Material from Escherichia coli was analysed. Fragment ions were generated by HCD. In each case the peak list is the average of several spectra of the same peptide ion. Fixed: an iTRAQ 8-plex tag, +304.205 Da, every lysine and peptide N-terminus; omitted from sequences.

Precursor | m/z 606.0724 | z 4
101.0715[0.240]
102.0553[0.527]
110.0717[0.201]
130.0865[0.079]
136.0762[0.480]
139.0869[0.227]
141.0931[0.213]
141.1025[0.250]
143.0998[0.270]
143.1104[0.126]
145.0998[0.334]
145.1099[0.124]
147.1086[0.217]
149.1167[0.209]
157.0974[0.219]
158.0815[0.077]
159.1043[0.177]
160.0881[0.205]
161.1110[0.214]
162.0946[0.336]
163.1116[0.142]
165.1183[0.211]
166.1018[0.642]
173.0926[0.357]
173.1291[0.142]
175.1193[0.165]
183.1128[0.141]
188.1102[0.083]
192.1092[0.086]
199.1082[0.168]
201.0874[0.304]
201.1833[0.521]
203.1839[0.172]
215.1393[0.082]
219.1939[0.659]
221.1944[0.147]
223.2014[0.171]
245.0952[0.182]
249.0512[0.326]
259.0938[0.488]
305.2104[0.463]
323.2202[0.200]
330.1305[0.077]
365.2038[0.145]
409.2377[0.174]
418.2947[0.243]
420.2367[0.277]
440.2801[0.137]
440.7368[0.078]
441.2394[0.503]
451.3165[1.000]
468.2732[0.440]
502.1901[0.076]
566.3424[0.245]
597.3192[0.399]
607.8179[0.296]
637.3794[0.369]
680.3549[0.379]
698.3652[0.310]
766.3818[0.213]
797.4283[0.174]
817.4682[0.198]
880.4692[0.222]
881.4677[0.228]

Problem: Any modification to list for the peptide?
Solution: Yes. Modification(s): oxidation on M13.

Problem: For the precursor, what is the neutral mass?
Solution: Computed: 2420.260 Da. Method: (m/z − 1.00728) × 4.

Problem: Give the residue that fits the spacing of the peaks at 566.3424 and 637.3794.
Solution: The distance between the peaks is 71.0370, which fits the residue mass of alanine (A), 71.0371.

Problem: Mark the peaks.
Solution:
451.3165 y1 +K
566.3424 y2 +D
637.3794 y3 +A
881.4677 y5 +PM(ox)
441.2394 y5²⁺
468.2732 b1 +Y
597.3192 b2 +E
698.3652 b3 +T
797.4283 b4 +V
817.4682 y5-CH4SO
409.2377 y5-CH4SO²⁺
680.3549 b3-H2O
880.4692 b5-H2O
440.2801 a1
330.1305 int AEE
102.0553 imm. E
136.0762 imm. Y
305.2104 intact tag

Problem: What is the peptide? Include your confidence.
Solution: YETVTAEELLSPM(ox)ADK
Confidence: 98%
Close rivals: none found

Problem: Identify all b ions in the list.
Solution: b1, b2, b3 and b4.

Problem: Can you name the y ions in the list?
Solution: y1, y2, y3 and y5.

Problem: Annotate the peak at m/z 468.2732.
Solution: It is b1 at m/z 468.2732: the first residue (Y), charge 1+.